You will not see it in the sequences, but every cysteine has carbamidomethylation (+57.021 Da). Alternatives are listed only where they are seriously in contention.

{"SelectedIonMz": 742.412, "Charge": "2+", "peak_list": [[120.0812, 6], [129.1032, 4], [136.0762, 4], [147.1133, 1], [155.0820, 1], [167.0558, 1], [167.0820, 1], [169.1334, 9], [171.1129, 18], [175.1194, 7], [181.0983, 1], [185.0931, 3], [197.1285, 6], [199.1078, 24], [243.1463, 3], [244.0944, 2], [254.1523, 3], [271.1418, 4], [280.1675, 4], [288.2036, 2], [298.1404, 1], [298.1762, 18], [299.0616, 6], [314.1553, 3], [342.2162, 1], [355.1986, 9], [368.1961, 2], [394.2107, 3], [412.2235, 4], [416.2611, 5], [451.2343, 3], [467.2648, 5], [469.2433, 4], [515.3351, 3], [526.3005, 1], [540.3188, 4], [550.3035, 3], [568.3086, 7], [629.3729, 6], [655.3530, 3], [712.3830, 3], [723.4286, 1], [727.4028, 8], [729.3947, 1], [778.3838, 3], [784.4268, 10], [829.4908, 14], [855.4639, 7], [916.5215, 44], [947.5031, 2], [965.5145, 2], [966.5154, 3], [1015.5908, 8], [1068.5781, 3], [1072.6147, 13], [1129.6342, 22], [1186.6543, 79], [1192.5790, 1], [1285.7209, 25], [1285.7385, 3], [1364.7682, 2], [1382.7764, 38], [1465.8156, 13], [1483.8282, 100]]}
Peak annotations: int. PV-CO (169.1334), a2 (171.1129), y1 (175.1194), b2-H2O (181.0983), int. PV (197.1285), b2 (199.1078), int. PVG (254.1523), int. VGGG (271.1418), b3-H2O (280.1675), y2 (288.2036), b3 (298.1762), b4 (355.1986), int. PVGGG (368.1961), b5-H2O (394.2107), b5 (412.2235), y3 (416.2611), b6-H2O (451.2343), int. PVGGGV (467.2648), b6 (469.2433), y4 (515.3351), a7 (540.3188), b7-H2O (550.3035), b7 (568.3086), y5 (629.3729), y7 (829.4908), b10 (855.4639), y8 (916.5215), y9 (1015.5908), b12 (1068.5781), y10 (1072.6147), y11 (1129.6342), y12 (1186.6543), y13 (1285.7209), y14-H2O (1364.7682), y14 (1382.7764), p (1483.8282)
ID: TPVGGGVSSLNVQLR [99%]
Monoisotopic mass: 1482.8154 Da | Intensity explained: 84% | Bonds covered: 13 of 14 | Order not fixed by the main ion series: S9-L10

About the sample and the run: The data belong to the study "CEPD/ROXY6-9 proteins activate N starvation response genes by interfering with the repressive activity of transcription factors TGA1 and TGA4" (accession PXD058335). The sample is from Arabidopsis thaliana. The sample: strain: Col-0; material: root; treatment: biotin 150 µM, 1 h; extract: streptavidin pull-down of biotinylated proteins. For digestion, trypsin was used. The mass spectrometer used for acquisition was Q Exactive HF. Fragments with a clear isotope pattern were recalculated as singly charged ions.